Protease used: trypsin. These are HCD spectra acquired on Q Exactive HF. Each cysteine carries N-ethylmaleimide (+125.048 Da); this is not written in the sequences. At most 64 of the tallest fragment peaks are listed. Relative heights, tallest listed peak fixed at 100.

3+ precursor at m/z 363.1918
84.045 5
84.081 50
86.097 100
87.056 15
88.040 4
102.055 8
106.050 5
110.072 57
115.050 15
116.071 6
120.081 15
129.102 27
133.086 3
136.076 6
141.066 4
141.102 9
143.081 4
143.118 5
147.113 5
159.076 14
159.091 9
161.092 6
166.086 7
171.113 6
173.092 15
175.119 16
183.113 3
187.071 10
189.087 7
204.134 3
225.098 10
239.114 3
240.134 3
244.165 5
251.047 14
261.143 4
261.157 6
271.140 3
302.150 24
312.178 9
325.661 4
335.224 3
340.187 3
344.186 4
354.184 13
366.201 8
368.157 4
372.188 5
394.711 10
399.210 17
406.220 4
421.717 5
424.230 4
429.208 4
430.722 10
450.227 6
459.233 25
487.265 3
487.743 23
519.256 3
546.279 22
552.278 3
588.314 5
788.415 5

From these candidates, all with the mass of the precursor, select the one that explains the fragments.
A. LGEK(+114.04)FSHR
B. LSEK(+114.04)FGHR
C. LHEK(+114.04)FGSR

It's A: LGEK(+114.04)FSHR. b and y ions matched: 9 for A, 3 for B and 2 for C.

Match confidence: firm
Explained peaks: 84.045 is imm. E-H2O; 86.097 is imm. L/I; 102.055 is imm. E; 110.072 is imm. H; 120.081 is imm. F; 143.118 is a2; 159.076 is int. GE-CO; 171.113 is b2; 175.119 is y1; 187.071 is int. GE; 225.098 is int. SH; 312.178 is y2; 372.188 is int. EK(+114.04); 394.711 is y5++; 399.210 is y3; 429.208 is int. GEK(+114.04); 450.227 is y6-H2O++; 459.233 is y6++; 487.743 is y7++; 519.256 is int. EK(+114.04)F; 546.279 is y4; 788.415 is y5